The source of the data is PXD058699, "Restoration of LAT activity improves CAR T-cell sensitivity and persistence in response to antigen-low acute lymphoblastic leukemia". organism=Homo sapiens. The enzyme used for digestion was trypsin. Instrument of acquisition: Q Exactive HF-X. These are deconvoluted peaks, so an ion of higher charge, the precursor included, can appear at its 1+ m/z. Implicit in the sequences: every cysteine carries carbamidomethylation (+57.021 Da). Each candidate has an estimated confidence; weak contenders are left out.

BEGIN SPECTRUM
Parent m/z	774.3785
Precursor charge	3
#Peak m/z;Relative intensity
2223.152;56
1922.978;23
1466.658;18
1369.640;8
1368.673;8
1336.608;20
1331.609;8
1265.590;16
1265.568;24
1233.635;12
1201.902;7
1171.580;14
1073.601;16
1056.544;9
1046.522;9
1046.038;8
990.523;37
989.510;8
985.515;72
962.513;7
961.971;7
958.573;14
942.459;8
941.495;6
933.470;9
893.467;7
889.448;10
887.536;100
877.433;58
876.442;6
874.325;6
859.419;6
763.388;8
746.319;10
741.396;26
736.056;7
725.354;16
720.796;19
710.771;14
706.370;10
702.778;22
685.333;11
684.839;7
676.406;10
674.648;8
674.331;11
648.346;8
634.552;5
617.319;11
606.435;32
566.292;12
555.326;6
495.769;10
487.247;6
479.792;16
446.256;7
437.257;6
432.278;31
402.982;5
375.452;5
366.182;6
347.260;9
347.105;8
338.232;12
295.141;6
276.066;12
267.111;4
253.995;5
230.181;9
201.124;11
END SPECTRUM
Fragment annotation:
230.181,b2
276.066,internal CD
338.232,y6-H3PO4^2+
347.105,internal CDA
347.260,y3
446.256,b4
479.792,y9-H3PO4^2+
487.247,b9-NH3^2+
495.769,b9^2+
606.435,y5
617.319,y11-H3PO4^2+
706.370,b6
763.388,b7
859.419,b8-H2O
877.433,b8
887.536,y8-H3PO4
889.448,y16-H3PO4^2+
958.573,y9-H3PO4
985.515,y8
990.523,b9
1056.544,y9
1073.601,y10-H3PO4
1171.580,y10
1233.635,y11-H3PO4
1265.568,b11
1331.609,y11
1336.608,b12
First choice: K[+4.0251]PESPYGNLCDAPDS[+79.9663]PR[+6.0201]PVK[+4.0251]
Confidence: 99%
Calculated mass: 2320.1106 Da; Share of listed intensity explained: 53%; Bond coverage: 11 of 19; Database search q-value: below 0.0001; Protein match: A-kinase anchor protein 11 (AKAP11, Q9UKA4); Stretches of unproven order: K1-P2, E3-S4, P5-Y6, P13-S15, P16-R17, P18-K20